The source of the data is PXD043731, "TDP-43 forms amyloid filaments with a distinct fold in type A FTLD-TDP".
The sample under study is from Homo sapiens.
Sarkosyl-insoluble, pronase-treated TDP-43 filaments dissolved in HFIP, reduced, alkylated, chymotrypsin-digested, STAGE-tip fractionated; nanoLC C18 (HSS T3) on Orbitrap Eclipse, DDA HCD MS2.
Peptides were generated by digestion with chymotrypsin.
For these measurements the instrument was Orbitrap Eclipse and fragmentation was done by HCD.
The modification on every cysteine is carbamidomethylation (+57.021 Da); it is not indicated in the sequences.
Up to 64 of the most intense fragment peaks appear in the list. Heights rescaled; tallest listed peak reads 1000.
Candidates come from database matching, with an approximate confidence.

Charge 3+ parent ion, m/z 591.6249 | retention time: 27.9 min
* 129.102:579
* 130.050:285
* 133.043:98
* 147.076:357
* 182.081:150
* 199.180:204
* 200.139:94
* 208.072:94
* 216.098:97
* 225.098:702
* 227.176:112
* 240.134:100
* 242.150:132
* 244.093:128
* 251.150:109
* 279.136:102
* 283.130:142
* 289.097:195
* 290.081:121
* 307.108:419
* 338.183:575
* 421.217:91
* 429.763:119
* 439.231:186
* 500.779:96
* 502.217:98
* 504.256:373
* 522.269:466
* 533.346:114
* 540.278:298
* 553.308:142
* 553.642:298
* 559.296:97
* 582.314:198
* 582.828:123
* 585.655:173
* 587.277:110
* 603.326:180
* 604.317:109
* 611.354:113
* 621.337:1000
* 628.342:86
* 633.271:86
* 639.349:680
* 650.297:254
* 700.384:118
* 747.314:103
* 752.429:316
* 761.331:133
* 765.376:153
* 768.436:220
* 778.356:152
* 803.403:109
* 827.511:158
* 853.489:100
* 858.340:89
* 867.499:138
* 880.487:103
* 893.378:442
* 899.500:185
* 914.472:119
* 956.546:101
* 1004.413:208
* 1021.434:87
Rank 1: SHITTVLQDQKSQCQ 99%
Mods: only the fixed ones
Calculated monoisotopic mass: 1771.8523 Da
Share of listed intensity explained: 60%
Bond coverage: 11 of 14
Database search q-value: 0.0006
From protein: Sarcosine dehydrogenase, mitochondrial (SARDH, Q9UL12)
Location: 658-672
Taxon: Homo sapiens
Neutral mass: 1771.853 Da
Specificity: one end was not made by the enzyme
Order not fixed by the main ion series: S1-H2, K11-Q13
Labelled peaks: 130.05 -> y1-NH3; 133.04 -> imm(C(cam)); 147.08 -> y1; 216.10 -> internal-SQ; 225.10 -> b2; 242.15 -> internal-LQ; 244.09 -> internal-QD; 251.15 -> internal-HI; 289.10 -> y2-H2O; 290.08 -> y2-NH3; 307.11 -> y2; 338.18 -> b3; 421.22 -> b4-H2O; 439.23 -> b4; 502.22 -> y8-H2O++; 522.27 -> b5-H2O; 540.28 -> b5; 611.35 -> a6; 621.34 -> b6-H2O; 633.27 -> y5-NH3; 639.35 -> b6; 650.30 -> y5; 752.43 -> b7; 761.33 -> y6-NH3; 778.36 -> y6; 880.49 -> b8; 893.38 -> y7; 1004.41 -> y8-NH3; 1021.43 -> y8